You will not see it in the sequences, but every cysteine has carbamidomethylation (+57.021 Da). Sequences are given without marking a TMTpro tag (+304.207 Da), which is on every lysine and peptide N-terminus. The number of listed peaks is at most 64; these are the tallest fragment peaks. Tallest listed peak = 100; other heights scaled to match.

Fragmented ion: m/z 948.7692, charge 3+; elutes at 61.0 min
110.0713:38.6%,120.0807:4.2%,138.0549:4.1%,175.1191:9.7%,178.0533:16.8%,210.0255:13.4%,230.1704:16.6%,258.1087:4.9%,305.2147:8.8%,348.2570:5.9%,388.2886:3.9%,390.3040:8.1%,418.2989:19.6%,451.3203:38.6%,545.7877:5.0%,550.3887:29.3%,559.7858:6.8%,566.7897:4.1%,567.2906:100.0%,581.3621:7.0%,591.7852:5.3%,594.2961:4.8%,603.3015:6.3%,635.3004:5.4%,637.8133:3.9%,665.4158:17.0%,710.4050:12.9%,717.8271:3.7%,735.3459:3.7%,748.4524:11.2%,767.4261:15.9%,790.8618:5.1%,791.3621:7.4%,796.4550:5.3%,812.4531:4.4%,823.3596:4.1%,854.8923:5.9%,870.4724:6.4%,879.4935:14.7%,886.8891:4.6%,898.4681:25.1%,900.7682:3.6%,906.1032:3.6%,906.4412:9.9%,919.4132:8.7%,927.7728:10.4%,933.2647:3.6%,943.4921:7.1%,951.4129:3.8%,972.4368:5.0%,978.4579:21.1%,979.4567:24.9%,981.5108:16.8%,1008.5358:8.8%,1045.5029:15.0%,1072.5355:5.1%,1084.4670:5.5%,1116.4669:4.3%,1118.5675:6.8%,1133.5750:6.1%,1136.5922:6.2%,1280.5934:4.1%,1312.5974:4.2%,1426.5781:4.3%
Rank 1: IYEGMM(ox)HSSCQQEMM(ox)DVK
Confidence in the match: tentative
Lower-ranked matches: IYEGMM(ox)HSSCQQEM(ox)MDVK - tentative
Taxon: Mus musculus; Measured neutral mass: 2843.286 Da
Assigned peaks, assuming the first: immonium H (110.0713) | whole tag (305.2147) | a1 (390.3040) | b1 (418.2989) | y1 (451.3203) | y2 (550.3887) | b2 (581.3621) | b7++ (591.7852) | b8++ (635.3004) | y3 (665.4158) | b3 (710.4050) | y4-CH4SO (748.4524) | b4 (767.4261) | y4 (812.4531) | y11-NH3++ (823.3596) | a5 (870.4724) | y5-CH4SO (879.4935) | b12++ (886.8891) | b5 (898.4681) | y5 (943.4921) | b13++ (951.4129) | b6-CH4SO (981.5108) | y6-CH4SO (1008.5358) | b6 (1045.5029) | y6 (1072.5355) | b7-CH4SO (1118.5675) | y7-CH4SO (1136.5922)

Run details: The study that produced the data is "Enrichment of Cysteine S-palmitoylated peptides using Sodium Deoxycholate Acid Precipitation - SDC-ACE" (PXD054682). Species in the dataset: Acyrthosiphon pisum and Mus musculus. Conditions of this sample: material: tissue membrane protein fraction (pooled TMT mix of six tissues); tmt channels: kidney, heart, brain, liver, brown adipose tissue, white adipose tissue (2 replicates each), tissue mixture; extract: SDC-ACE enriched de-palmitoylated peptides; method: TMTpro labelling, high pH RP fractionation, Orbitrap Exploris 480, HCD; fraction: high pH fraction 05. Enzymatic digestion was performed using trypsin. Fragmentation technique: HCD.